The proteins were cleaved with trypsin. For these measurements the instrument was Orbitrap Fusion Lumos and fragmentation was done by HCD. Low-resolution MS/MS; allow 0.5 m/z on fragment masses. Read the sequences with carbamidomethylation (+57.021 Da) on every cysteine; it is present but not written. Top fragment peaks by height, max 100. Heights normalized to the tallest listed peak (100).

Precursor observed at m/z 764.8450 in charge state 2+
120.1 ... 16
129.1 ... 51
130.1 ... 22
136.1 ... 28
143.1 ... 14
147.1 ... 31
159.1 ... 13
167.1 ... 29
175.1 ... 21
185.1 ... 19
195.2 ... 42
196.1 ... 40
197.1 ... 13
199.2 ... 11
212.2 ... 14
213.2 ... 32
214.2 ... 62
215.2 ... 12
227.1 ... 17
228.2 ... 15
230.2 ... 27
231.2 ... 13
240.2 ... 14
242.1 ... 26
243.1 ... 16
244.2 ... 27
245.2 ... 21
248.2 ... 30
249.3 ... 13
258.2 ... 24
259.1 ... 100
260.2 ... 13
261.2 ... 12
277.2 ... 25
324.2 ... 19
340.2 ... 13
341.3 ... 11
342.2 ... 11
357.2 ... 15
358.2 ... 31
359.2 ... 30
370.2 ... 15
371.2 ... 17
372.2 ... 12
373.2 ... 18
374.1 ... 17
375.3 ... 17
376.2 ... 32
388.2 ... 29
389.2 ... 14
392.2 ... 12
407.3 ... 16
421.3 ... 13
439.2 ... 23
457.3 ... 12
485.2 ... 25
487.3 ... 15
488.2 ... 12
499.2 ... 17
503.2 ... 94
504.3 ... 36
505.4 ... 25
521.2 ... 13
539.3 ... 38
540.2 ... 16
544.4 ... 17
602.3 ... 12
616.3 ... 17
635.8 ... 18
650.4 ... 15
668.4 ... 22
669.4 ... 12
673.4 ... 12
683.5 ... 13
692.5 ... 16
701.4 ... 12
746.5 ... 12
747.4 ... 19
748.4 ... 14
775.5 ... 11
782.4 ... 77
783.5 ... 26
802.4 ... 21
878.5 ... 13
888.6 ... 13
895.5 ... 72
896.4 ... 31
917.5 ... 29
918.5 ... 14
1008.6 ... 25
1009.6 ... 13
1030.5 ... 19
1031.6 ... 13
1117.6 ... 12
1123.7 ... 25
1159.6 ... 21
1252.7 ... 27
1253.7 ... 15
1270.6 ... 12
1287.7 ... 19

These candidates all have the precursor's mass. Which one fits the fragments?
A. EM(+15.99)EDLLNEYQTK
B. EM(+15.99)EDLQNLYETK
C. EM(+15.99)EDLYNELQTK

Answer: A

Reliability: 99%
Peak identities: 129.1 is y1-H2O, 136.1 is imm. Y, 147.1 is y1, 230.2 is y2-H2O, 248.2 is y2, 259.1 is b2-H2O, 277.2 is b2, 358.2 is y3-H2O, 376.2 is y3, 388.2 is b3-H2O, 503.2 is b4-H2O, 504.3 is b4-H2O+i, 521.2 is b4, 539.3 is y4, 540.2 is y4+i, 616.3 is b5-H2O, 668.4 is y5, 669.4 is y5+i, 747.4 is b6, 782.4 is y6, 783.5 is y6+i, 895.5 is y7, 896.4 is y7+i, 1008.6 is y8, 1009.6 is y8+i, 1123.7 is y9, 1252.7 is y10, 1253.7 is y10+i